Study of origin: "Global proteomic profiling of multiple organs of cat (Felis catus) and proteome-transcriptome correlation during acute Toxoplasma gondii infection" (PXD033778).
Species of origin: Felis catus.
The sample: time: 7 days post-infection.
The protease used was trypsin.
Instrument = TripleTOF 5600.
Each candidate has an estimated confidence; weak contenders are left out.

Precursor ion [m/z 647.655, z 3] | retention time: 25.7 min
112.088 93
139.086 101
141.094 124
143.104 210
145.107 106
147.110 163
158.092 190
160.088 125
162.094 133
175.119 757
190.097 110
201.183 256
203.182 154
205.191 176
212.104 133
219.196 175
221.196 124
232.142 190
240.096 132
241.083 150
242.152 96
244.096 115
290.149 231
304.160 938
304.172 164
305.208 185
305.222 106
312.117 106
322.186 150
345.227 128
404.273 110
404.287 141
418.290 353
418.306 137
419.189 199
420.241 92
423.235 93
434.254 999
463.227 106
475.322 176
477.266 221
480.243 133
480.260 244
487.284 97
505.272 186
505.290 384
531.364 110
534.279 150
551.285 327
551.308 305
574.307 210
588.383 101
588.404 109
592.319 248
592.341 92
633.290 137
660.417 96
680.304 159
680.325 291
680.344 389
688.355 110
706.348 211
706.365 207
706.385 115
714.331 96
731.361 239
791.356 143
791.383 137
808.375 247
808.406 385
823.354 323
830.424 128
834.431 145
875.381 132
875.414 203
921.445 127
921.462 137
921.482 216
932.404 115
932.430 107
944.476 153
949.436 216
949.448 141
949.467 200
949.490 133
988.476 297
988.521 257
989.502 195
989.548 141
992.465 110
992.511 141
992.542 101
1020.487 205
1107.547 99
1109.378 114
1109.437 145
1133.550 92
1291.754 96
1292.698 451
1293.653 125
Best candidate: (itraq8)-EASNQDALQEAGTFR
Probability: 99%
Mods: an iTRAQ 8-plex tag on the N-terminus | Calculated monoisotopic mass: 1939.9542 Da | Backbone bonds with an ion: 14 of 14 | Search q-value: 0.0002 | Protein: Ring finger protein 213 (RNF213, A0ABI7Z923) | Protein positions: 3674-3688 | Organism: Felis catus | Observed mass: 1939.943 Da
Explained peaks: 434.254 [b1], 175.119 [y1], 680.344 [y6], 808.406 [y7], 505.290 [b2], 551.285 [y5], 592.319 [b3], 480.260 [y4], 921.482 [y8], 574.307 [b3-18], 706.365 [b4], 1020.487 [b7], 158.092 [y1-17], 322.186 [y2], 834.431 [b5], 791.356 [y7-17], 949.448 [b6], 992.511 [y9], 688.355 [b4-18], 932.430 [b6-17], 463.227 [y4-17], 1107.547 [y10], 487.284 [b2-18], 423.235 [y3], 112.088 [Imm-R-17]